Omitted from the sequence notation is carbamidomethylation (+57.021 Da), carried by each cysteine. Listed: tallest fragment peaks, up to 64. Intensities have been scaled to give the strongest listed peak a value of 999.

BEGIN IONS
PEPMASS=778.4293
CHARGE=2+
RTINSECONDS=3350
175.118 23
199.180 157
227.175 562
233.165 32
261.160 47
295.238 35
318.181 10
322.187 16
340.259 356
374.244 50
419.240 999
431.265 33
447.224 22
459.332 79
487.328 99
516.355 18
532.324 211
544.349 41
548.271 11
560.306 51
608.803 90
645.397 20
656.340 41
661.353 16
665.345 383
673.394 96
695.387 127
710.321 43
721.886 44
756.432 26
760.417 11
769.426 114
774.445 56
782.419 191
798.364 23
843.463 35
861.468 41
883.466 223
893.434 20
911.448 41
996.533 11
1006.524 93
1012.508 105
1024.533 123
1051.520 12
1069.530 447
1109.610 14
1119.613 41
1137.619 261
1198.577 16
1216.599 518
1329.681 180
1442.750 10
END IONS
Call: ILIFGETSYIPFR [99%]
PTMs: none
Molecular formula: C76H114N16O19
Error: -0.4 ppm
Intensity explained: 96%
Bond coverage: 12 of 12
Stretches of unproven order: none
Assigned peaks: 419.24 -> y3+; 227.18 -> b2+; 1216.60 -> y10+; 1069.53 -> y9+; 665.35 -> y11++; 340.26 -> b3+; 1137.62 -> b10+; 883.47 -> y7+; 532.32 -> y4+; 782.42 -> y6+; 1329.68 -> y11+; 199.18 -> a2+; 695.39 -> y5+; 1024.53 -> b9+; 769.43 -> precursor-H2O++; 1012.51 -> y8+; 487.33 -> b4+; 673.39 -> b6+; 1006.52 -> b9-H2O+; 608.80 -> y10++; 459.33 -> a4+; 774.45 -> b7+; 374.24 -> int(LIF); 261.16 -> int(IF); 721.89 -> y12++; 544.35 -> b5+; 656.34 -> y11-H2O++; 861.47 -> b8+; 1119.61 -> b10-H2O+; 843.46 -> b8-H2O+; 431.27 -> int(LIFG); 233.17 -> int(IF-CO); 756.43 -> b7-H2O+; 175.12 -> y1+; 447.22 -> int(IFGE); 645.40 -> a6+; 516.36 -> a5+; 1198.58 -> y10-H2O+; 322.19 -> y2+; 1051.52 -> y9-H2O+; 996.53 -> a9+; 318.18 -> int(IFG)

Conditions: Recorded for this sample: run type: standard. Fragmentation used: HCD. The peptides are synthetic standards.